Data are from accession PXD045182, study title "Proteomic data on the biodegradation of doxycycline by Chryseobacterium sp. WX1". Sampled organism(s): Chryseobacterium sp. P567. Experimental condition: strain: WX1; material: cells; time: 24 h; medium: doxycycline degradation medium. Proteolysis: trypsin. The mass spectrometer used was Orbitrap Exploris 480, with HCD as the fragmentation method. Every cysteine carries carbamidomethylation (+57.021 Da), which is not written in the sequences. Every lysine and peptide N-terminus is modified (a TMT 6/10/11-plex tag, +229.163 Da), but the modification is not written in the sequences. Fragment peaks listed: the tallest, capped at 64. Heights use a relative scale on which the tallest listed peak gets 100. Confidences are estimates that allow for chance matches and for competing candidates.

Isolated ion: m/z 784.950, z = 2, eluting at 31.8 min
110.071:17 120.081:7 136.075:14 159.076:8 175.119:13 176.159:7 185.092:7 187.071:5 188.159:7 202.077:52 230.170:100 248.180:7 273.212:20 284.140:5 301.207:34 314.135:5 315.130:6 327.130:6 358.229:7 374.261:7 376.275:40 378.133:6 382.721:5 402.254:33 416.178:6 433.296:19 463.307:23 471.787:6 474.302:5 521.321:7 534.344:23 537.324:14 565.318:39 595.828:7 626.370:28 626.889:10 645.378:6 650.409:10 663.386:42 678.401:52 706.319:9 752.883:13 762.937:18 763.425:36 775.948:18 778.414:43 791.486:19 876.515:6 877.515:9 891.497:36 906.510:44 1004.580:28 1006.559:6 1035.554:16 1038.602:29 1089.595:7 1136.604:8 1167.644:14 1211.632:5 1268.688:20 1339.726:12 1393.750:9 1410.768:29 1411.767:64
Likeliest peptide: ATYLIDETGK [0.99]
Chemical formula: C65[13C]8H119N13[15N]2O22
Explained intensity: 58%
Cleavages seen: 9 of 9
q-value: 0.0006
Stretches of unproven order: none
Assignments: y1 at 376.275, y2 at 433.296, y3 at 534.344, y4 at 663.386, y5 at 778.414, y6 at 891.497, y7 at 1004.580, y8 at 1167.644, y9 at 1268.688, b1 at 301.207, b2 at 402.254, b3 at 565.318, b4 at 678.401, b5 at 791.486, b6 at 906.510, b7 at 1035.554, b8 at 1136.604, y4-H2O at 645.378, a1 at 273.212, a2 at 374.261, a3 at 537.324, a4 at 650.409, p-H2O²⁺ at 775.948, TG internal at 159.076, imm(Y) at 136.075, intact tag at 230.170